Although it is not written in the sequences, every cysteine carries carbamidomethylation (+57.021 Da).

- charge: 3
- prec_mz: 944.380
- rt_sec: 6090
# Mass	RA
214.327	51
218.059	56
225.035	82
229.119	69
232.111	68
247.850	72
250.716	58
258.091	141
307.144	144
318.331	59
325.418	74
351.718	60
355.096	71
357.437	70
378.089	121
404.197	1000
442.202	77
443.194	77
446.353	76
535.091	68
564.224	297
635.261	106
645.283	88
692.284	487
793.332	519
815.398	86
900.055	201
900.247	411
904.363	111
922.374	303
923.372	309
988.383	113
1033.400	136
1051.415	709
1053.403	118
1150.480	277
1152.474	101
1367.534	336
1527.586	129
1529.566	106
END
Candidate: GTSGDACNLEQGLCGCVEETGACPCK as its M+1 isotope 90%
Elemental formula: C108H176N34O45S5
Monoisotopic mass: 2829.1132 Da
Matched intensity: 71%
Bond coverage: 11 of 25
Annotated peaks: {"404.197": "y3", "1051.415": "y9", "793.332": "y7", "692.284": "y6", "1367.534": "y12", "923.372": "y8 isotope", "922.374": "y8", "564.224": "y4", "1150.480": "y10", "307.144": "y2", "258.091": "int CP", "1033.400": "y9-H2O", "1527.586": "y13", "378.089": "int CGC", "904.363": "y8-H2O", "635.261": "y5", "229.119": "int VE", "218.059": "int CG"}

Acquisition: Sample: Homo sapiens. Sample details: strain: SKOV3; material: exosomes from cell culture; health: epithelial ovarian cancer; method: Q Exactive LC-MS/MS. Digestion was done with trypsin. Fragmentation = HCD.